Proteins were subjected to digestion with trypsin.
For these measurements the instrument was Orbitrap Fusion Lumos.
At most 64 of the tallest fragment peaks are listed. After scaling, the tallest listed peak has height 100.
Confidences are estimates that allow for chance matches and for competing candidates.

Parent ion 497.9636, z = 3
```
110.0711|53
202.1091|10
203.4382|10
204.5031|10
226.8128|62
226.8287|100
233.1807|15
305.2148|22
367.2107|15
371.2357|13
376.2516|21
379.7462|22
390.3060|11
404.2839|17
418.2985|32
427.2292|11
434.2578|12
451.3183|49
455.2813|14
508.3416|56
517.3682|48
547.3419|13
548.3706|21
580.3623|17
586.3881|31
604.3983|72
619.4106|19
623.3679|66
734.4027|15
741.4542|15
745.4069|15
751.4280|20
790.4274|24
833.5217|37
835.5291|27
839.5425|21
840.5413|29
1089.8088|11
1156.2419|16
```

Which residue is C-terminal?
Lysine, K.

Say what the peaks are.
mz,ion
451.3183,y1
508.3416,y2
623.3679,y3
751.4280,y4
418.2985,b1
517.3682,b2
604.3983,b3
741.4542,b4
371.2357,b4²⁺
734.4027,y4-NH3
367.2107,y4-H2O²⁺
586.3881,b3-H2O
390.3060,a1
110.0711,imm H
305.2148,cleaved tag

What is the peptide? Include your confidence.
(+304.21)-LVSHQDGK(+304.21), probability 99%